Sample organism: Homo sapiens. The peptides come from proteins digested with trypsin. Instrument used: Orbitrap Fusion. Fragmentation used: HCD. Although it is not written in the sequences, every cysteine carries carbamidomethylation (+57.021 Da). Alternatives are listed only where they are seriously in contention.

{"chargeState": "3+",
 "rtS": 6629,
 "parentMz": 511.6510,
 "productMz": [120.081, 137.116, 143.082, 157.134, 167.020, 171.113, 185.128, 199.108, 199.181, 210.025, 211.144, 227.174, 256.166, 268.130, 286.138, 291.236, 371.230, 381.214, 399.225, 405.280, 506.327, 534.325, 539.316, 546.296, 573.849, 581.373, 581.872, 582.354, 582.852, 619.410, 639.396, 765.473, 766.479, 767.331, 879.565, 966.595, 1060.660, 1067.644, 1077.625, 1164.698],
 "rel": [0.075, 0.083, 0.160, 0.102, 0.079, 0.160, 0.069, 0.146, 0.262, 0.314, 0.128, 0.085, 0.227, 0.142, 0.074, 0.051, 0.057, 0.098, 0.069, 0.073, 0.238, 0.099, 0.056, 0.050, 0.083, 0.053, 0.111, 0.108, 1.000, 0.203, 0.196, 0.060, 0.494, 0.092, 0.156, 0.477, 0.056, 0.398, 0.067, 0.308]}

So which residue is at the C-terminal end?
Lysine, symbol K.

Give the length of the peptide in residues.
14 amino acid residues.

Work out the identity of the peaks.
291.236 y2 +K(+8)K(+8) | 405.280 y3 +N | 506.327 y4 +T | 619.410 y5 +L | 766.479 y6 +F | 879.565 y7 +I | 966.595 y8 +S | 1067.644 y9 +T | 534.325 y9 2+ | 1164.698 y10 +P | 582.852 y10 2+ | 639.396 y11 2+ +L | 143.082 b2 +AA | 256.166 b3 +I | 137.116 y1-H2O | 573.849 y10-H2O 2+ | 157.134 int AI-CO | 171.113 int PT-CO | 185.128 int AI | 199.108 int PT | 199.181 int IL-CO | 211.144 int LP | 227.174 int IL | 268.130 int PTS-H2O | 286.138 int PTS | 399.225 int LPTS | 546.296 int PTSIF | 120.081 imm F

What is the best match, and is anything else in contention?
AAILPTSIFLTNK(+8)K(+8)
Assignment confidence: 99%
Close rivals: none

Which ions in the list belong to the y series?
y2, y3, y4, y5, y6, y7, y8, y9, y10 and y11.

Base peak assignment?
At m/z 582.852 the ion is y10 2+, which denotes the last 10 residues (PTSIFLTNKK), charge 2+.

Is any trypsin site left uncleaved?
No site was missed.